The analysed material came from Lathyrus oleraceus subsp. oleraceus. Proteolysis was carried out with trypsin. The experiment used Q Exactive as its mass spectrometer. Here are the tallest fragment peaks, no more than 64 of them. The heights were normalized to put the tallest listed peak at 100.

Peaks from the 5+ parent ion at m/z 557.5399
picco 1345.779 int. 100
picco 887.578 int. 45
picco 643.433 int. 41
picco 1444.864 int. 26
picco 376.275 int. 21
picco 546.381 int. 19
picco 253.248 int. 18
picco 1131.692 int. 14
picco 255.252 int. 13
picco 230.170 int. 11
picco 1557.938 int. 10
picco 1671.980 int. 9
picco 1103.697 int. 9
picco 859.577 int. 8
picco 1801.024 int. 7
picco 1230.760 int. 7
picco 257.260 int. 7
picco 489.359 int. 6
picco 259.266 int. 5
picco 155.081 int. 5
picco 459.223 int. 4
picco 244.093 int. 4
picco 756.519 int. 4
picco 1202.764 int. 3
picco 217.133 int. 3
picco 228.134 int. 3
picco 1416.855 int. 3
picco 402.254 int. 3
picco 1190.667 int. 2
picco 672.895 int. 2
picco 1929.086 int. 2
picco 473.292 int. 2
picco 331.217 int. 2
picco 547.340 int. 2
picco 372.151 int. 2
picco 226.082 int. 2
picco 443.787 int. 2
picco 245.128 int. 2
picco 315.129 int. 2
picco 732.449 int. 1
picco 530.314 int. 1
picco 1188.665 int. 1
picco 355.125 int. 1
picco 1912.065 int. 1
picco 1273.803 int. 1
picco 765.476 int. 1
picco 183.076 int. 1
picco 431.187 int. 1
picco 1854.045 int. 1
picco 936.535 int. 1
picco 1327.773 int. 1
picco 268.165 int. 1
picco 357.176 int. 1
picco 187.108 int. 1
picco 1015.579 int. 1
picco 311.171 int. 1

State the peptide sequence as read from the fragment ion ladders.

The precursor's neutral mass is 2782.663 Da, given m/z 557.5399 and charge 5+.

y ladder, read from the C-terminal end, beginning with water plus a proton (19.018):
y1 376.275: +357.257 = K(+229.16)
y2 489.359: +113.084 = L/I
y3 546.381: +57.022 = G
y4 643.433: +97.052 = P
y5 756.519: +113.086 = L/I
Difference between MH+ and the last y ion: 2027.15 = an unresolved gap

We read the b series from the N-terminus, starting from a proton (1.007):
b1 331.217: +330.210 = T with the terminal +229.16
b2 402.254: +71.037 = A
b3 473.292: +71.038 = A
b4 530.314: +57.022 = G
b5 887.578: +357.264 = K(+229.16)
b7 1131.692: +244.114 = tentatively F + P, or L/I + M, order unknown
b8 1230.760: +99.068 = V
b9 1345.779: +115.019 = D
b10 1444.864: +99.085 = V
b11 1557.938: +113.074 = L/I
b12 1671.980: +114.042 = N
b13 1801.024: +129.044 = E
b? 1929.086: +128.062 = tentatively Q, or A + G, order unknown

Between the cleavages of b 1929.086 and y 756.519, by the precursor mass: 99.07 = V

Putting the steps together: (tmt)-TAAGK(tmt)<gap 244.114>VDVLNE<gap 128.062>VLPGLK(tmt). This is not a full sequence. Any L could be I.

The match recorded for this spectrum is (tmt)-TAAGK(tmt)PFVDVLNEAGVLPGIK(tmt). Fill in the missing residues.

244.114: PF, 244.121 by calculation
128.062: AG, 128.059 by calculation
Its calculated mass is 2782.657 Da, and the precursor gives 2782.663.

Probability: 0.99
Assigned peaks: int. PG 155.081, int. PF-CO 217.133, int. NE-H2O 226.082, int. LN 228.134, cleaved tag 230.170, int. NE 244.093, int. PF 245.128, int. LPG 268.165, int. NEA 315.129, b1 331.217, int. LNE 357.176, int. NEAG 372.151, y1 376.275, b2 402.254, int. PFVD 459.223, b3 473.292, y2 489.359, b4 530.314, y3 546.381, y4 643.433, y5 756.519, a5 859.577, b5 887.578, b14 2+ 936.535, a7 1103.697, b7 1131.692, a8 1202.764, b8 1230.760, b9-H2O 1327.773, b9 1345.779, a10 1416.855, b10 1444.864, b11 1557.938, b12 1671.980, b13 1801.024, b14-H2O 1854.045, b15-NH3 1912.065, b15 1929.086